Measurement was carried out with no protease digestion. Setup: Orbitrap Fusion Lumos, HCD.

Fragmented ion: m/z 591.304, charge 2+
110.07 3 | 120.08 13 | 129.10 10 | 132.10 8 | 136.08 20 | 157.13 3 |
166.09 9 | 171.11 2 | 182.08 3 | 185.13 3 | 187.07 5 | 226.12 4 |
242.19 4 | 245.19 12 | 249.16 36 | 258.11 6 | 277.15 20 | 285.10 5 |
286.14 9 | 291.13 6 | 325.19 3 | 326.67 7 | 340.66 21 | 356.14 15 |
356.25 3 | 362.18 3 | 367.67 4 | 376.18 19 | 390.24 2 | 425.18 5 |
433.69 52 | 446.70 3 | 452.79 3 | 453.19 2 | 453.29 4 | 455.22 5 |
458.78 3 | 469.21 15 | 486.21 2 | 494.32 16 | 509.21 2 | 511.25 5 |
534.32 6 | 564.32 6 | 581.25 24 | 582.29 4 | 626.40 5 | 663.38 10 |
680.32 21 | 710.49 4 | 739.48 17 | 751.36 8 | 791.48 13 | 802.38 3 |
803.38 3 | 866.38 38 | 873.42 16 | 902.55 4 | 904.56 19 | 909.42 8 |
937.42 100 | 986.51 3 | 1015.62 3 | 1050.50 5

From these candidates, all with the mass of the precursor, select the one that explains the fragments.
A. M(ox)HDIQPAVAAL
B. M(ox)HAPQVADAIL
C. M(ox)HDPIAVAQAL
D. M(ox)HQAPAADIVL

Option B.

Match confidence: secure
Fragment annotation: b9 at 937.42, b8²⁺ at 433.69, b8 at 866.38, b5 at 581.25, b6²⁺ at 340.66, b6 at 680.32, b7²⁺ at 376.18, b9-CH4SO at 873.42, b3 at 356.14, b9²⁺ at 469.21, y2 at 245.19, VAD internal at 286.14, b7 at 751.36, a9 at 909.42, y1 at 132.10, b5²⁺ at 291.13, ADA internal at 258.11, AD internal at 187.07, b2 at 285.10, b10 at 1050.50, PQVAD internal at 511.25, b8-NH3²⁺ at 425.18, PQVADA internal at 582.29, PQ internal at 226.12, b7-NH3²⁺ at 367.67, AI-CO internal at 157.13, AI internal at 185.13, imm(H) at 110.07, b10-CH4SO at 986.51, PQV internal at 325.19, b8-CH4SO at 802.38, VA internal at 171.11, b4 at 453.19
Likely co-fragmented peptide: LYLKVKGNVF, charge 2, m/z 590.86; its peaks: y1 at 166.09, b2 at 277.15, b3 at 390.24, y5 at 564.32, y6 at 663.38, y7 at 791.48, y8 at 904.56, b9 at 1015.62